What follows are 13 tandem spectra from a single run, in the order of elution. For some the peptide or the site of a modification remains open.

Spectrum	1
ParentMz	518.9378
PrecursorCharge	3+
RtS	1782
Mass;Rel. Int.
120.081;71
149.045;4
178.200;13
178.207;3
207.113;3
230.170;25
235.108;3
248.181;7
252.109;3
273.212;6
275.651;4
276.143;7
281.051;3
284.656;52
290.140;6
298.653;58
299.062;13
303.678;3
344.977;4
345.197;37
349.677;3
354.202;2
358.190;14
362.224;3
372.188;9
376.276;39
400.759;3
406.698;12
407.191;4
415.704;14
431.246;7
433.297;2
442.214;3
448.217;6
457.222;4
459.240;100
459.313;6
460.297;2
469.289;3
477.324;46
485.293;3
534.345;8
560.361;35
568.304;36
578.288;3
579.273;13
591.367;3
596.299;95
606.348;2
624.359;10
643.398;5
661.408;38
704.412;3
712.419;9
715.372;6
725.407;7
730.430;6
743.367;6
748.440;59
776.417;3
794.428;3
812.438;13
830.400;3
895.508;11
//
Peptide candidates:
1. [TMT6plex]-N[Deamidated]NHFSTM[Oxidation]TK[TMT6plex]	very strong
PTMs: a TMT 6/10/11-plex tag on the N-terminus, deamidation on N1, oxidation on M7 and a TMT 6/10/11-plex tag on K9; Bonds covered: 8 of 8; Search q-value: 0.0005; Neutral mass: 1553.792 Da
Matched peaks: F immonium (120.081); FS-CO internal (207.113); cleaved tag (230.170); FS internal (235.108); NH internal (252.109); b3-NH3++ (290.140); b3++ (298.653); y3-H2O++ (303.678); b1 (345.197); y4-H2O++ (354.202); b4++ (372.188); y1 (376.276); b5-H2O++ (406.698); b5-NH3++ (407.191); b5++ (415.704); a2 (431.246); b2-NH3 (442.214); b6-H2O++ (457.222); b2 (459.240); y2-H2O (459.313); y2-NH3 (460.297); y2 (477.324); y3-CH4SO (560.361); a3 (568.304); b3-H2O (578.288); b3-NH3 (579.273); b3 (596.299); y3-H2O (606.348); y3 (624.359); y4-CH4SO (661.408); a4 (715.372); y4 (725.407); b4 (743.367); y5-CH4SO (748.440); y5-H2O (794.428); y5 (812.438); b5 (830.400); y6-CH4SO (895.508)

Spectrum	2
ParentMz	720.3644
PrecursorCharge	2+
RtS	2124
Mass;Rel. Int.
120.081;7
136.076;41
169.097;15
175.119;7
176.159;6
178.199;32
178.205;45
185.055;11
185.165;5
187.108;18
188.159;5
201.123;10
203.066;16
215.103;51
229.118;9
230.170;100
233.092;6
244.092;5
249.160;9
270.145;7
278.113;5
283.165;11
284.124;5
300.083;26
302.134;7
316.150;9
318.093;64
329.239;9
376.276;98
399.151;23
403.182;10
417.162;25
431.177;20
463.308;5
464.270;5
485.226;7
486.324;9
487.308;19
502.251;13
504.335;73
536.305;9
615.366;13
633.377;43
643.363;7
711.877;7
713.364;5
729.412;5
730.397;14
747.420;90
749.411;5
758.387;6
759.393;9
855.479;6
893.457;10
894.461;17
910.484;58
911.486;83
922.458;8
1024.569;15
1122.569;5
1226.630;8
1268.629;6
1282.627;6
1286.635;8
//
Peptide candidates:
1. VDSDLYNEQK[TMT6plex]	very strong
PTMs: a TMT 6/10/11-plex tag on K10; Bonds covered: 8 of 9; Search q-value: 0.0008; Neutral mass: 1438.714 Da
Matched peaks: Y immonium (136.076); DS-H2O internal (185.055); a2 (187.108); DL-CO internal (201.123); DS internal (203.066); b2 (215.103); DL internal (229.118); cleaved tag (230.170); NE internal (244.092); YN internal (278.113); b3-H2O (284.124); DSD-H2O internal (300.083); b3 (302.134); SDL internal (316.150); DSD internal (318.093); y1 (376.276); b4-H2O (399.151); b4 (417.162); DSDL internal (431.177); y2-H2O (486.324); y2-NH3 (487.308); y2 (504.335); y3-H2O (615.366); y3 (633.377); y4-H2O (729.412); y4-NH3 (730.397); y4 (747.420); y5-NH3 (893.457); y5 (910.484)

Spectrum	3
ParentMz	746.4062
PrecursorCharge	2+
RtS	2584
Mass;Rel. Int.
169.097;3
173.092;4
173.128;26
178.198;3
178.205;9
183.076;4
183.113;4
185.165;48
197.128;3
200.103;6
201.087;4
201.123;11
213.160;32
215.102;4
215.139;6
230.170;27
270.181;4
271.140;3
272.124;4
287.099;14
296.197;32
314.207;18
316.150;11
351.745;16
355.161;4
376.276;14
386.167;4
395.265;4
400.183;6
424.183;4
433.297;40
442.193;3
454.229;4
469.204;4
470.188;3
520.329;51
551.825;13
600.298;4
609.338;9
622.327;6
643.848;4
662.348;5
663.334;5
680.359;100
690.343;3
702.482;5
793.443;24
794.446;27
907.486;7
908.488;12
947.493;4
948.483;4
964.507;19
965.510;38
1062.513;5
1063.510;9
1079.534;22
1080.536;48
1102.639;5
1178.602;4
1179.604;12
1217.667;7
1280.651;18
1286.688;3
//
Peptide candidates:
1. VITVDGNIC[Carbamidomethyl]SGK[TMT6plex]	very strong
PTMs: carbamidomethylation on C9 and a TMT 6/10/11-plex tag on K12; Bonds covered: 10 of 11; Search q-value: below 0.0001; Neutral mass: 1490.798 Da
Matched peaks: TV-CO internal (173.128); TV-H2O internal (183.113); a2 (185.165); IT-H2O internal (197.128); TV internal (201.123); b2 (213.160); VD internal (215.102); IT internal (215.139); cleaved tag (230.170); VDG internal (272.124); DGN internal (287.099); b3-H2O (296.197); b3 (314.207); TVD internal (316.150); y1 (376.276); VDGN internal (386.167); b4-H2O (395.265); DGNI internal (400.183); y2 (433.297); y3 (520.329); y4-H2O (662.348); y4-NH3 (663.334); y4 (680.359); y5 (793.443); b8-H2O (794.446); y6 (907.486); y7 (964.507); y8-NH3 (1062.513); y8 (1079.534); y9 (1178.602)

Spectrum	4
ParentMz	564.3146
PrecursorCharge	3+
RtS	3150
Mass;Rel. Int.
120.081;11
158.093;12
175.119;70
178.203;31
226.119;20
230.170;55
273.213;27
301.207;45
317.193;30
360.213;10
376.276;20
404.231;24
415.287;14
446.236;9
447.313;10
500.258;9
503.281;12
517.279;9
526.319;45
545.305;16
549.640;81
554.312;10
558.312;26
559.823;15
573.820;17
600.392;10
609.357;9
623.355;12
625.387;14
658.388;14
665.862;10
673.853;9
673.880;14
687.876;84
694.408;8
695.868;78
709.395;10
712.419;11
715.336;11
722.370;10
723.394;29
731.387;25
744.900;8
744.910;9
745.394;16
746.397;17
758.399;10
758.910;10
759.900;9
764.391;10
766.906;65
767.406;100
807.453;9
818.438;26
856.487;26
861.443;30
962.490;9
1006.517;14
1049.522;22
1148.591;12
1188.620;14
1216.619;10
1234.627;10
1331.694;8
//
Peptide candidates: unknown
Neutral mass: 1689.922 Da

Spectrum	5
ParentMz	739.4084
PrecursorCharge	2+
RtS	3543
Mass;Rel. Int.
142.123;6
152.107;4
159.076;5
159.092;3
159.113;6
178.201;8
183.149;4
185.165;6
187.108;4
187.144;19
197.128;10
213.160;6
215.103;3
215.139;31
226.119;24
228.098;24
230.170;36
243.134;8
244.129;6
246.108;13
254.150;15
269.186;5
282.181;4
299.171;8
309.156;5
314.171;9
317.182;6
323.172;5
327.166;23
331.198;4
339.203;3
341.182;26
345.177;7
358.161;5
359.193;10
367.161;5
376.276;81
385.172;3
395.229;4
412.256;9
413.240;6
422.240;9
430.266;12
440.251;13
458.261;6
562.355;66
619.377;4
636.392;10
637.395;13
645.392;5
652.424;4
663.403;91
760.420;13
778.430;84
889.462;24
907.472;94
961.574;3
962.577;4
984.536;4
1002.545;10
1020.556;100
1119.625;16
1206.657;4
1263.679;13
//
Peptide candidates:
1. LTGSVLEDTWK[TMT6plex]	very strong
PTMs: a TMT 6/10/11-plex tag on K11; Bonds covered: 9 of 10; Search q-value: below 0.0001; Neutral mass: 1476.802 Da
Matched peaks: TG internal (159.076); W immonium (159.092); SV-CO internal (159.113); VL-CO internal (185.165); SV internal (187.108); a2 (187.144); b2-H2O (197.128); VL internal (213.160); b2 (215.139); GSV-H2O internal (226.119); TGS-H2O internal (228.098); cleaved tag (230.170); LE internal (243.134); GSV internal (244.129); TGS internal (246.108); b3-H2O (254.150); a4 (331.198); b4-H2O (341.182); TGSV internal (345.177); LED internal (358.161); b4 (359.193); y1 (376.276); a5 (430.266); b5-H2O (440.251); b5 (458.261); y2 (562.355); y3-H2O (645.392); y3 (663.403); y4-H2O (760.420); y4 (778.430); y5-H2O (889.462); y5 (907.472); y6-H2O (1002.545); y6 (1020.556); y7 (1119.625); y8 (1206.657); y9 (1263.679)

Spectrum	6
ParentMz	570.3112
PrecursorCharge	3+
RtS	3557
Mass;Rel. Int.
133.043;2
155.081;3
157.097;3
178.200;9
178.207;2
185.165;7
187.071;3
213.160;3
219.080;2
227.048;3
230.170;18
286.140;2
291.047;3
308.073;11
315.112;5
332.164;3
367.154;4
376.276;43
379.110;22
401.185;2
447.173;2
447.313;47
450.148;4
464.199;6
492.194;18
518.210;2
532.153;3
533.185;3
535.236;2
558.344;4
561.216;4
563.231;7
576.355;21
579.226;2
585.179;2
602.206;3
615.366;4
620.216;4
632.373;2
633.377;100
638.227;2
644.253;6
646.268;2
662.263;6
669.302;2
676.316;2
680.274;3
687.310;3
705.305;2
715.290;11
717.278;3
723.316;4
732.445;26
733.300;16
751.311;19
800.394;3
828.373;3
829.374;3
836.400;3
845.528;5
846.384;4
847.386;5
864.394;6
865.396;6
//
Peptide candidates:
1. C[Carbamidomethyl]M[Oxidation]ALSTAILVGEAK[TMT6plex]	very strong
PTMs: carbamidomethylation on C1, oxidation on M2 and a TMT 6/10/11-plex tag on K14; Bonds covered: 12 of 13; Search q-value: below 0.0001; Neutral mass: 1707.912 Da
Matched peaks: a1 (133.043); VG internal (157.097); LV-CO internal (185.165); GE internal (187.071); LV internal (213.160); M[Oxidation]A internal (219.080); cleaved tag (230.170); VGE internal (286.140); b2 (308.073); b3-CH4SO (315.112); M[Oxidation]AL internal (332.164); y1 (376.276); b3 (379.110); y2 (447.313); a4 (464.199); b4 (492.194); y3-H2O (558.344); b5-H2O (561.216); y3 (576.355); b5 (579.226); y4-H2O (615.366); y4 (633.377); b6-H2O (662.263); b6 (680.274); b7-CH4SO (687.310); a7 (723.316); y5 (732.445); b7-H2O (733.300); b7 (751.311); b8-CH4SO (800.394); a8 (836.400); y6 (845.528); b8-H2O (846.384); b8 (864.394)

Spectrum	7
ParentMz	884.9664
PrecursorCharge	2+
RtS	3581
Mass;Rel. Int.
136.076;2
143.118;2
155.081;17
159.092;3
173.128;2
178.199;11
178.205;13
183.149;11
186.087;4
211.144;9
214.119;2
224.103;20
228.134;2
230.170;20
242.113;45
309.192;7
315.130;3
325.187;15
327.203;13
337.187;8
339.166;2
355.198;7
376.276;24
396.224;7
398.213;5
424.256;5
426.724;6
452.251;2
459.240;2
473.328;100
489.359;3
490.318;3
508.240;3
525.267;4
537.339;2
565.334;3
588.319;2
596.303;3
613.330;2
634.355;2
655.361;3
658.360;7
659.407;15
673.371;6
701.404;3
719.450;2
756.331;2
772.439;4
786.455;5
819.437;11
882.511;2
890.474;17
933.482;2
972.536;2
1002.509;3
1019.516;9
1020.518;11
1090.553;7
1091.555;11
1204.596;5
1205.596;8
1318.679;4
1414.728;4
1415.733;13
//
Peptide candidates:
1. PGSLPLNAEAC[Carbamidomethyl]WPK[TMT6plex]	very strong
PTMs: carbamidomethylation on C11 and a TMT 6/10/11-plex tag on K14; Bonds covered: 12 of 13; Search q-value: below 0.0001; Neutral mass: 1767.918 Da
Matched peaks: b2 (155.081); W immonium (159.092); LP-CO internal (183.149); NA internal (186.087); LP internal (211.144); a3 (214.119); b3-H2O (224.103); LN internal (228.134); cleaved tag (230.170); b3 (242.113); NAE internal (315.130); PLN internal (325.187); a4 (327.203); b4-H2O (337.187); b4 (355.198); y1 (376.276); PLNA internal (396.224); a5 (424.256); b5 (452.251); y2 (473.328); PLNAE internal (525.267); a6 (537.339); b6 (565.334); PLNAEA internal (596.303); y3 (659.407); y4 (819.437); y5 (890.474); y6 (1019.516); y6 isotope (1020.518); y7 (1090.553); y8 (1204.596); y10 (1414.728)

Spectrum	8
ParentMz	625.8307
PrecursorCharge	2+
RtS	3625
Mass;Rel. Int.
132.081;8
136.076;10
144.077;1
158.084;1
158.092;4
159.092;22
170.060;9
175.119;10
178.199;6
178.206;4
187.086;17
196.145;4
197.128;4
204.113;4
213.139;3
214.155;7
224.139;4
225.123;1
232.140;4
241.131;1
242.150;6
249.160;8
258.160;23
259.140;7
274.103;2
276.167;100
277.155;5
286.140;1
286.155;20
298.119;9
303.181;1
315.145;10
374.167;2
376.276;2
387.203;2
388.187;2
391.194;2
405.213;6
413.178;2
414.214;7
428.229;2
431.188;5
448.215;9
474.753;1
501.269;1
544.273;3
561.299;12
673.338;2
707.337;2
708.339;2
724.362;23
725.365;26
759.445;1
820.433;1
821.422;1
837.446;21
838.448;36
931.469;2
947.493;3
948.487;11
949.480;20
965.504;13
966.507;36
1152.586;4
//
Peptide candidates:
1. VWQLYIGDTR	very strong
PTMs: none; Bonds covered: 8 of 9; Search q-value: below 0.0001; Neutral mass: 1249.647 Da
Matched peaks: Y immonium (136.076); y1-NH3 (158.092); W immonium (159.092); y1 (175.119); QL-CO internal (214.155); QL internal (242.150); LY-CO internal (249.160); a2 (258.160); y2-NH3 (259.140); GDT internal (274.103); y2 (276.167); LY internal (277.155); IGD internal (286.140); b2 (286.155); WQ internal (315.145); y3-NH3 (374.167); y3 (391.194); QLY internal (405.213); b3 (414.214); WQL internal (428.229); y4-NH3 (431.188); y4 (448.215); y5-NH3 (544.273); y5 (561.299); b5-NH3 (673.338); y6-NH3 (707.337); y6 (724.362); y7 (837.446); y8-H2O (947.493); y8-NH3 (948.487); y8 (965.504)

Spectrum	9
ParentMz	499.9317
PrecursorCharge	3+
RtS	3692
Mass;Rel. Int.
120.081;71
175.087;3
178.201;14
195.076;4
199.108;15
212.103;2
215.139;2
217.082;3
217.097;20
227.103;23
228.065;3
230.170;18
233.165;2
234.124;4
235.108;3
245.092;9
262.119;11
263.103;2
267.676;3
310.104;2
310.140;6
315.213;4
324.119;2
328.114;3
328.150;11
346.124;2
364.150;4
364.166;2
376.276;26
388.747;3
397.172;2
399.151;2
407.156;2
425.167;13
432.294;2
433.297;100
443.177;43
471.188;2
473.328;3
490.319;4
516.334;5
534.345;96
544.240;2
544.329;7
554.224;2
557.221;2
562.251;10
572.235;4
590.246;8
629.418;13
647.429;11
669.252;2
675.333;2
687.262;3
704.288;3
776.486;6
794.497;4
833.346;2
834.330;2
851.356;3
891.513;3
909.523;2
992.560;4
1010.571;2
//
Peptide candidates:
1. FNPETDFLTGK[TMT6plex]	very strong
PTMs: a TMT 6/10/11-plex tag on K11; Bonds covered: 8 of 10; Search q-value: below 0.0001; Neutral mass: 1496.773 Da
Matched peaks: F immonium (120.081); PE-CO internal (199.108); NP internal (212.103); LT internal (215.139); TD internal (217.082); PE internal (227.103); cleaved tag (230.170); a2 (234.124); DF-CO internal (235.108); b2-NH3 (245.092); b2 (262.119); DF internal (263.103); y3++ (267.676); PET-H2O internal (310.140); y4-H2O++ (315.213); ETD-H2O internal (328.114); PET internal (328.150); ETD internal (346.124); TDF internal (364.150); y1 (376.276); y5-H2O++ (388.747); y2 (433.297); PETD internal (443.177); b4-NH3 (471.188); y3-H2O (516.334); y3 (534.345); b5-NH3 (572.235); PETDF internal (590.246); y4-H2O (629.418); y4 (647.429); b6-NH3 (687.262); b6 (704.288); y5-H2O (776.486); y5 (794.497); b7-H2O (833.346); b7-NH3 (834.330); b7 (851.356); y6-H2O (891.513); y6 (909.523); y7-H2O (992.560); y7 (1010.571)

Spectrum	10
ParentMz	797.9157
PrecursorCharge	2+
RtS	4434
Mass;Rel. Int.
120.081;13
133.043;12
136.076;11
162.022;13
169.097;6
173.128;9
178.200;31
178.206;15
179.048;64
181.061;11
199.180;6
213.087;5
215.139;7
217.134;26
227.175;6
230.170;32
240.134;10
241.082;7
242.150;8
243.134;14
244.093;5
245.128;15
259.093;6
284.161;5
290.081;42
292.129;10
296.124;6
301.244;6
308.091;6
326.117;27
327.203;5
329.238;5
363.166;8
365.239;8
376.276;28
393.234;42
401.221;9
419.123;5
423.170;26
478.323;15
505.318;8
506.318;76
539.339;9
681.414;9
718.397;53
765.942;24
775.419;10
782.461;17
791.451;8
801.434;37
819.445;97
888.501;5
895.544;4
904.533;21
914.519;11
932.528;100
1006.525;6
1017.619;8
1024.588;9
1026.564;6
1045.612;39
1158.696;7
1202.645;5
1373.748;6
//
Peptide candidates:
1. [TMT6plex]-YLPDTLLLEEC[Carbamidomethyl]	very strong
PTMs: a TMT 6/10/11-plex tag on the N-terminus and carbamidomethylation on C11; Bonds covered: 9 of 10; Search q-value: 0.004; Neutral mass: 1593.817 Da
Matched peaks: C(cam) immonium (133.043); Y immonium (136.076); y1 (179.048); LL-CO internal (199.180); PD internal (213.087); TL internal (215.139); LL internal (227.175); cleaved tag (230.170); EE-H2O internal (241.082); LE internal (243.134); EE internal (259.093); y2-H2O (290.081); y2 (308.091); a1 (365.239); b1 (393.234); y3-H2O (419.123); a2 (478.323); b2 (506.318); b4 (718.397); a5 (791.451); b5-H2O (801.434); b5 (819.445); a6 (904.533); b6-H2O (914.519); b6 (932.528); a7 (1017.619); b7 (1045.612); b8 (1158.696)

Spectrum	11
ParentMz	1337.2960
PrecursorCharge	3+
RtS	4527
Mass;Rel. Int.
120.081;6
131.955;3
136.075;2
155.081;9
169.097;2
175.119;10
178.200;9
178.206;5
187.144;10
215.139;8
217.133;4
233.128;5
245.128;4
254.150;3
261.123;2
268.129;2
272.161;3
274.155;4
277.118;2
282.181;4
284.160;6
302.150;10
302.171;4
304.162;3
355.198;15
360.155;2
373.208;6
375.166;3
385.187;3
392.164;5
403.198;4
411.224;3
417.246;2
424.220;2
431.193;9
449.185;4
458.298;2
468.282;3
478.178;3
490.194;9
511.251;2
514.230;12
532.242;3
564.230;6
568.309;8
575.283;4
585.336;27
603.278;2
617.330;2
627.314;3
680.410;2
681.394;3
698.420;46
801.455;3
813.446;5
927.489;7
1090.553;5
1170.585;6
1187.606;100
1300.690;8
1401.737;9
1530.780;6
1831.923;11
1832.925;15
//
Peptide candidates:
1. TLSAISSSTDPTSYDGFGPFM[Oxidation]PGFETIPYNDLPALER	strong
PTMs: oxidation on M21; Bonds covered: 16 of 36; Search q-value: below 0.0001; Neutral mass: 4008.866 Da
Matched peaks: F immonium (120.081); Y immonium (136.075); GP internal (155.081); PA internal (169.097); y1 (175.119); a2 (187.144); b2 (215.139); PF-CO internal (217.133); PY-CO internal (233.128); PF internal (245.128); LSA-H2O internal (254.150); PY internal (261.123); LSA internal (272.161); FE internal (277.118); LPA internal (282.181); b3-H2O (284.160); FGP internal (302.150); b3 (302.171); y2 (304.162); b4-H2O (355.198); b4 (373.208); PYN internal (375.166); PFM[Oxidation] internal (392.164); PALE internal (411.224); y3 (417.246); PGFE internal (431.193); GPFM[Oxidation] internal (449.185); b5-H2O (468.282); PYND internal (490.194); PGFET internal (532.242); PTSYD internal (564.230); y5-NH3 (568.309); y5 (585.336); PYNDL internal (603.278); y6-H2O (680.410); y6-NH3 (681.394); y6 (698.420); y7 (813.446); y8 (927.489); y9 (1090.553); y10-NH3 (1170.585); y10 (1187.606); y11 (1300.690); y12 (1401.737); y13 (1530.780); y16 (1831.923); y16 isotope (1832.925)

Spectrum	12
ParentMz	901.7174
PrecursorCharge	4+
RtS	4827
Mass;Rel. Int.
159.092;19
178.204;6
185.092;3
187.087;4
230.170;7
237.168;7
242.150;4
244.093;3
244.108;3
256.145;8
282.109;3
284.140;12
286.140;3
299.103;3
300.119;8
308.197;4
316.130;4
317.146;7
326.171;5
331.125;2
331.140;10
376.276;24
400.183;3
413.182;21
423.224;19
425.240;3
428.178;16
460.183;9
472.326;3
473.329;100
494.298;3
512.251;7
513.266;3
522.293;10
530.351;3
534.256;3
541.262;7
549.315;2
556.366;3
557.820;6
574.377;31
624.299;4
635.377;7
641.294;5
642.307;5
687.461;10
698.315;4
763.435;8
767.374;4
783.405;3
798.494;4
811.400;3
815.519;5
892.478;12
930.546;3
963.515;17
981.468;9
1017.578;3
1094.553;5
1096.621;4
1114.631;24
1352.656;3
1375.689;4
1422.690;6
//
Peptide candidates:
1. SGWEPPLDVLQEAPWEVEGLASVPSDQLTPK[TMT6plex]	strong
PTMs: a TMT 6/10/11-plex tag on K31; Bonds covered: 14 of 30; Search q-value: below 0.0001; Neutral mass: 3602.840 Da
Matched peaks: W immonium (159.092); PS internal (185.092); cleaved tag (230.170); y2++ (237.168); LQ internal (242.150); DQ internal (244.093); GW internal (244.108); PW-CO internal (256.145); PSD-H2O internal (282.109); PW internal (284.140); VEG internal (286.140); PSD internal (300.119); PPL internal (308.197); WE internal (316.130); PLD internal (326.171); SDQ internal (331.125); b3 (331.140); y1 (376.276); WEP internal (413.182); PPLD internal (423.224); PLDV internal (425.240); PSDQ internal (428.178); b4 (460.183); y2 (473.329); PWEV internal (512.251); PPLDV internal (522.293); PSDQL internal (541.262); y3-H2O (556.366); y8++ (557.820); y3 (574.377); PPLDVL internal (635.377); PWEVE internal (641.294); PSDQLT internal (642.307); y4 (687.461); PWEVEG internal (698.315); b7 (767.374); y5-NH3 (798.494); y5 (815.519); y6 (930.546); b9 (981.468); y7 (1017.578); b10 (1094.553); y8-H2O (1096.621); y8 (1114.631); b13 (1422.690)

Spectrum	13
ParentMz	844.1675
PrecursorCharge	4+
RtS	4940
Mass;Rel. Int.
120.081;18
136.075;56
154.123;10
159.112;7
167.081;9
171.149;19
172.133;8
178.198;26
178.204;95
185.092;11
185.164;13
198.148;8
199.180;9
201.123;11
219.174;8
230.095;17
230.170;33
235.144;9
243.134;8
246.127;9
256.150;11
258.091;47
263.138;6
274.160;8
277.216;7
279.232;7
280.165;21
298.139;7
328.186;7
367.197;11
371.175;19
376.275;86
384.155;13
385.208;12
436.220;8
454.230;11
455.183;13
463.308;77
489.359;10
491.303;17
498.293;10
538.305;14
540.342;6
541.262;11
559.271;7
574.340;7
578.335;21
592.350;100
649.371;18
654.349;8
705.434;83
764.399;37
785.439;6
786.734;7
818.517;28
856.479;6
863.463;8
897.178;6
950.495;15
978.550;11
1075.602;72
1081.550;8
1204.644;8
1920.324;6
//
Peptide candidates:
1. SSPSLSILAGGQC[Carbamidomethyl]NESVGYYVEPC[Carbamidomethyl]IIESK[TMT6plex]	strong
PTMs: carbamidomethylation on C13, carbamidomethylation on C24 and a TMT 6/10/11-plex tag on K29; Bonds covered: 11 of 28; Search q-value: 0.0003; Neutral mass: 3372.641 Da
Matched peaks: Y immonium (136.075); SP-H2O internal (167.081); SP internal (185.092); SL internal (201.123); PC[Carbamidomethyl]-CO internal (230.095); cleaved tag (230.170); YV-CO internal (235.144); IE internal (243.134); PC[Carbamidomethyl] internal (258.091); YV internal (263.138); PC[Carbamidomethyl]I internal (371.175); y1 (376.275); GYY internal (384.155); SPSL internal (385.208); b5-H2O (454.230); y2 (463.308); PSLSI internal (498.293); y7++ (538.305); b6-H2O (541.262); b6 (559.271); y3-H2O (574.340); y3 (592.350); b7-H2O (654.349); y4 (705.434); b8 (785.439); y5 (818.517); b9 (856.479); y6 (978.550); y7 (1075.602); b12-NH3 (1081.550); y8 (1204.644)

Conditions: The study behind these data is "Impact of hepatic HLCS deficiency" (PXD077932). Sample species: Mus musculus. Sample conditions: run type: fraction series; material: liver; genotype: Hlcs floxed; time: 24 h fasted; tmt mix: eGFP-injected control and iCre-injected Hlcs liver knockout; fraction: 14. The proteins underwent trypsin digestion. MS instrument: Orbitrap Fusion Lumos | fragmentation: HCD.